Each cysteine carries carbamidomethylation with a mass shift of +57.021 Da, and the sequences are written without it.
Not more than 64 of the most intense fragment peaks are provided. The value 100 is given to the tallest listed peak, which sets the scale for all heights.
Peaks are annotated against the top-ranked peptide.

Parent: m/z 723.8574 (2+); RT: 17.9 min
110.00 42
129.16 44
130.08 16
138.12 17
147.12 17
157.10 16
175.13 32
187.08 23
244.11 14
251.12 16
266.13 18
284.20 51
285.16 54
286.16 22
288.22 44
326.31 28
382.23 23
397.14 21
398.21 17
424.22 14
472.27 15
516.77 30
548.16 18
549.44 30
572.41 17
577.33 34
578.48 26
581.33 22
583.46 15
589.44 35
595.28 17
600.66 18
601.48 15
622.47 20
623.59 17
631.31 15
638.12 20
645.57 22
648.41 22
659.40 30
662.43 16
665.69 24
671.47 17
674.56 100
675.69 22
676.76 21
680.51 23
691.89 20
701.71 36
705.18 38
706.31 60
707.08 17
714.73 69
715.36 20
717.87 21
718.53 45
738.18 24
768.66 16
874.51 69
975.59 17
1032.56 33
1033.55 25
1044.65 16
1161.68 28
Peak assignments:
y12 2+: 674.56
prec-H2O 2+: 714.73
y6: 718.53
y2: 288.22
a2: 129.16
y5: 589.44
y9: 1032.56
y1: 175.13
y9 2+: 516.77
y10: 1161.68
y9 iso1: 1033.55
y10 2+: 581.33
b3: 286.16
b4-H2O: 397.14
y5-NH3 or y10-H2O 2+: 572.41
y8: 975.59
b2: 157.10
b5: 472.27
Top hit: VGEEGEKETAELR, 99%
Precursor error: +0.3 ppm
Bonds covered: 9 of 12
Source protein: Uncharacterized protein (TGME49_213010, S8GRI2)
Location: 137-149
Observed mass: 1445.700 Da
Stretches of unproven order: E6-K7, T9-E11

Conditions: Taxon: Toxoplasma gondii. Protease used: trypsin. The data come from Orbitrap Eclipse. Low-resolution MS/MS; allow 0.5 m/z on fragment masses.